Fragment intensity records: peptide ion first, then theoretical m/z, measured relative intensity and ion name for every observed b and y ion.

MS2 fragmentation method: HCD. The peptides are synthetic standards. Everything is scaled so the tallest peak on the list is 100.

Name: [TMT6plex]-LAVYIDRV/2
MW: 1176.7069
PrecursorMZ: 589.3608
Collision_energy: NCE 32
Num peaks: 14
118.086 3 y1
274.187 100 y2
343.254 37 b1
389.214 2 y3
414.291 26 b2
502.298 3 y4
513.360 36 b3
530.821 7 b7++
665.362 7 y5
676.423 26 b4
764.430 4 y6
789.507 7 b5
835.467 10 y7
904.534 17 b6

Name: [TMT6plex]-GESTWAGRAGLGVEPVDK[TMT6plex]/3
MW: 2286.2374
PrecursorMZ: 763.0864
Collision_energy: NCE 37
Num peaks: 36
287.192 8 b1
344.216 12 y4++
376.276 100 y1
416.234 17 b2
458.271 1 y6++
491.303 22 y2
503.266 6 b3
537.780 14 b8++
573.299 2 b9++
590.371 7 y3
601.809 2 b10++
604.314 12 b4
658.351 2 b11++
685.404 1 y11++
686.862 7 b12++
687.424 51 y4
713.914 3 y12++
736.396 9 b13++
749.433 4 y13++
790.393 10 b5
800.918 31 b14++
816.466 9 y5
842.473 3 y14++
849.444 3 b15++
861.430 6 b6
892.996 2 y15++
898.978 2 b16++
915.535 2 y6
918.452 3 b7
936.512 7 y16++
956.492 28 b17++
972.556 7 y7
1001.034 1 y17++
1085.640 1 y8
1142.662 2 y9
1213.699 2 y10

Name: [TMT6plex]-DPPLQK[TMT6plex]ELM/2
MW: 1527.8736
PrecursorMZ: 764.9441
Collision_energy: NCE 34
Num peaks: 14
345.197 100 b1
442.250 4 b2
544.323 2 y7++
569.355 4 b6++
592.849 19 y8++
633.877 10 b7++
652.387 2 b4
690.419 4 b8++
749.443 4 y4
780.445 2 b5
877.501 3 y5
990.586 2 y6
1087.638 5 y7
1184.691 23 y8

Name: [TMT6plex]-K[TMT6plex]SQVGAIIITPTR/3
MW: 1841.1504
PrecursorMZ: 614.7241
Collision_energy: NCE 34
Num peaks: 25
175.119 32 y1
294.218 9 b1++
337.734 10 b2++
373.219 14 y3
401.763 60 b3++
451.297 34 b4++
474.267 15 y4
479.808 38 b5++
515.326 86 b6++
571.869 100 b7++
587.351 24 y5
628.411 78 b8++
674.460 1 b2
684.953 23 b9++
700.435 24 y6
735.476 14 b10++
802.519 2 b3
813.519 10 y7
884.556 5 y8
901.587 1 b4
941.578 21 y9
1029.646 3 b6
1040.646 5 y10
1142.730 2 b7
1168.705 1 y11

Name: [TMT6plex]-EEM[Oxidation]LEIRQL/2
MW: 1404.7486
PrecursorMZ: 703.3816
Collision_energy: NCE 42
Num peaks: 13
132.102 7 y1
260.160 12 y2
359.213 61 b1
416.262 50 y3
488.255 61 b2
529.346 100 y4
573.805 3 b7++
635.291 21 b3
658.388 16 y5
748.375 11 b4
771.472 14 y6
877.417 13 b5
990.502 1 b6

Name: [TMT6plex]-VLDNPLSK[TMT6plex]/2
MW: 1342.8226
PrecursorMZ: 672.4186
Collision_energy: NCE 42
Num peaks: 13
329.239 86 b1
376.276 100 y1
442.323 28 b2
463.308 46 y2
557.350 94 b3
576.392 11 y3
671.393 43 b4
673.445 66 y4
768.445 10 b5
787.488 31 y5
881.529 8 b6
902.514 13 y6
1015.599 15 y7

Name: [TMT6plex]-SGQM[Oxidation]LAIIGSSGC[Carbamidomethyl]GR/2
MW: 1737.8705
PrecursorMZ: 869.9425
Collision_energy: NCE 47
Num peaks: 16
175.119 54 y1
232.140 21 y2
317.202 50 b1
374.224 52 b2
392.171 9 y3
449.193 23 y4
502.282 100 b3
536.225 20 y5
623.257 5 y6
649.318 19 b4
680.278 25 y7
793.362 15 y8
833.439 9 b6
906.446 8 y9
977.483 17 y10
1090.567 6 y11

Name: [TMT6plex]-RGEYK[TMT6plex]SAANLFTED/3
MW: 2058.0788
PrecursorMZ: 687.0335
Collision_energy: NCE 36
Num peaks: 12
134.045 10 y1
263.087 10 y2
364.135 11 y3
511.203 2 y4
572.335 4 b3
590.348 12 b6++
625.867 5 b7++
661.385 10 b8++
718.407 100 b9++
774.949 50 b10++
848.483 22 b11++
899.007 5 b12++